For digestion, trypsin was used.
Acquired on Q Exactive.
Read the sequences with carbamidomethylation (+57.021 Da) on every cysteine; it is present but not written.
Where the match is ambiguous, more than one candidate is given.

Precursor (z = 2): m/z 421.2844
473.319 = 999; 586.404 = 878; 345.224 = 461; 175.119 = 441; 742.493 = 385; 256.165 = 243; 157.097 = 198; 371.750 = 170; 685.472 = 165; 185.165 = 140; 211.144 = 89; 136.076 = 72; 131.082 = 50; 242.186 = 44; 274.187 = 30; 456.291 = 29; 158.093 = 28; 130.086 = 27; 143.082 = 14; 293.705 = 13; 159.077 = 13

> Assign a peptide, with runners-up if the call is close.
VGVIKAVR [near certain]

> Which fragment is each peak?
  157.097 b2
  158.093 y1-NH3
  175.119 y1
  242.186 int. IK
  256.165 b3
  274.187 y2
  293.705 y5 2+
  345.224 y3
  371.750 y7 2+
  456.291 y4-NH3
  473.319 y4
  586.404 y5
  685.472 y6
  742.493 y7